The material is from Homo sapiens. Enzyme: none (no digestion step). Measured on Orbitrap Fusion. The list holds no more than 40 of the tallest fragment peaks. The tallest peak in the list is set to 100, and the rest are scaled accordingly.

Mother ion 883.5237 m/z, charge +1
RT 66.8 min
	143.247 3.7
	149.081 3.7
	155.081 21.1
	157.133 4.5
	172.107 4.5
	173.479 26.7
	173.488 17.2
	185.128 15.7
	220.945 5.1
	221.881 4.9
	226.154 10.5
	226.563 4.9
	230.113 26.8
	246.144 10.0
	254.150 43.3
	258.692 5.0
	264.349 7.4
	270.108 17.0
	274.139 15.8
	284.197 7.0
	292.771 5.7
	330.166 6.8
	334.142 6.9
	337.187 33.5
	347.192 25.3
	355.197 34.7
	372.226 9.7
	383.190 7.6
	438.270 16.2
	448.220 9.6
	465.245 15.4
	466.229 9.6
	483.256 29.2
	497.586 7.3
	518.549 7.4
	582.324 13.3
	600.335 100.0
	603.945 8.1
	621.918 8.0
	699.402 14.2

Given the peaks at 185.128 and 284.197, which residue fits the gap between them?
The gap amounts to 99.069; the matching residue is valine (V) at residue mass 99.068.

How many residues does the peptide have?
9 residues.

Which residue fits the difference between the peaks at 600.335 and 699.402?
The observed gap, 99.067, agrees with the residue mass of valine (V), 99.068.

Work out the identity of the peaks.
a2 157.133, b2 185.128, y2 246.144, internal-VPG 254.150, b3 284.197, y3 347.192, internal-PGVT 355.197, b5 438.270, internal-PGVTQ 483.256, y6-H2O 582.324, y6 600.335, y7 699.402

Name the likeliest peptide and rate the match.
ALVPGVTQV (98%)

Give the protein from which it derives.
Ribosome assembly protein METTL17, mitochondrial (METTL17, Q9H7H0), residues 29 to 37.

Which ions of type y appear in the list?
y2, y3, y6 and y7.

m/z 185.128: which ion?
m/z 185.128, ion b2, the first 2 residues (AL), charge 1+.

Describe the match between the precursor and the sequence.
Against the calculated m/z of 883.5247, the error is -1.2 ppm.